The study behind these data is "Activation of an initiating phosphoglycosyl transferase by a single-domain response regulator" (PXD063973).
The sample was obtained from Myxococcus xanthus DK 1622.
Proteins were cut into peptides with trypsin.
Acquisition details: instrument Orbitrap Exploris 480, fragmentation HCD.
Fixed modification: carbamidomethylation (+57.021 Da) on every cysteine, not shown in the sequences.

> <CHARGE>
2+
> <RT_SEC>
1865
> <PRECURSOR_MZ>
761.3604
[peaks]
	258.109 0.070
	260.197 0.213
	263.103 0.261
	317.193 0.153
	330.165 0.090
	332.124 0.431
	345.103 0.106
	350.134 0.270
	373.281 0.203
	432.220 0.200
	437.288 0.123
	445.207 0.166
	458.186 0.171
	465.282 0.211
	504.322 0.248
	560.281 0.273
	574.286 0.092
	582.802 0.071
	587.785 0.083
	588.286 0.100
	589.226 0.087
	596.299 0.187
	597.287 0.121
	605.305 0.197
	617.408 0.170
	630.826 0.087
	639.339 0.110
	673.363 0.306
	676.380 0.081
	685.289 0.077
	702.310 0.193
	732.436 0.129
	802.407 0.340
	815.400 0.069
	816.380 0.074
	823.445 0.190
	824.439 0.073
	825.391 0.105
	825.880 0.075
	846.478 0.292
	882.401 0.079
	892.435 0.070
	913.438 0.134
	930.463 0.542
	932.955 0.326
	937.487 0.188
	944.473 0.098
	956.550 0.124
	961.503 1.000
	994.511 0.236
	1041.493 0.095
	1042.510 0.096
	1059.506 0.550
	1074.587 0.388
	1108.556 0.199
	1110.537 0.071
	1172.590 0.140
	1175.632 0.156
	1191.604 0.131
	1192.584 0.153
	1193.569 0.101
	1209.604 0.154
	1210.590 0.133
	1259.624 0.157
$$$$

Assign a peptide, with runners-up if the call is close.
DFSLEQELQDAAR 0.99

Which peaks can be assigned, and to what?
317.19 y3 +AAR
432.22 y4 +D
560.28 y5 +Q
673.36 y6 +L
802.41 y7 +E
930.46 y8 +Q
1059.51 y9 +E
1172.59 y10 +L
1259.62 y11 +S
263.10 b2 +DF
350.13 b3 +S
913.44 y8-17
1041.49 y9-18
332.12 b3-18
445.21 b4-18
702.31 b6-18
258.11 internal DAA
330.17 internal SLE
Probable second peptide in the scan: IITHPNFNGNTLDNDIMLIK, charge 3, m/z 761.73; its peaks: y2 260.20, y3 373.28, b4 465.28, y4 504.32, y5 617.41, b6 676.38, y6 732.44, b7 823.45, y7 846.48, b8 937.49, y8 961.50, b9 994.51, y9 1074.59, b10 1108.56, y10 1175.63, b11 1209.60